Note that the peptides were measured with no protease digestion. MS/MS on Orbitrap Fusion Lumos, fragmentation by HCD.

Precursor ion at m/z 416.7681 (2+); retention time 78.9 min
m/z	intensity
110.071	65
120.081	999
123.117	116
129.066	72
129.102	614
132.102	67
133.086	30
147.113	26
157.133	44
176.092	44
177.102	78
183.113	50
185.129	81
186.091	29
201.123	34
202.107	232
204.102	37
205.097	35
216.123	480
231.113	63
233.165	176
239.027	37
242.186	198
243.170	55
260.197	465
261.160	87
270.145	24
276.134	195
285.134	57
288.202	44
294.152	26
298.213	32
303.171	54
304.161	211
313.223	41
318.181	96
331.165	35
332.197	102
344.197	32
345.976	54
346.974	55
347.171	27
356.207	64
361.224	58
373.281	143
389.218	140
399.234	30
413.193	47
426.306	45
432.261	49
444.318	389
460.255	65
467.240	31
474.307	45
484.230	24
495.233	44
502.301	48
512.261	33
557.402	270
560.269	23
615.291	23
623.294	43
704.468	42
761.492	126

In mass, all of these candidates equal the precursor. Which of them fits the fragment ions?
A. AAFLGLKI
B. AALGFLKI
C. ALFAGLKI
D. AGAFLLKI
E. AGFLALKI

The answer is E.

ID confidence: 99%
Peak identities: 132.102 y1 | 260.197 y2 | 373.281 y3 | 444.318 y4 | 557.402 y5 | 704.468 y6 | 761.492 y7 | 129.066 b2 | 276.134 b3 | 389.218 b4 | 460.255 b5 | 242.186 y2-H2O | 243.170 y2-NH3 | 426.306 y4-H2O | 361.224 a4 | 432.261 a5 | 157.133 internal LA-CO | 177.102 internal GF-CO | 185.129 internal LA | 205.097 internal GF | 233.165 internal FL-CO | 261.160 internal FL | 298.213 internal LAL | 313.223 internal ALK | 318.181 internal GFL | 332.197 internal FLA | 120.081 imm F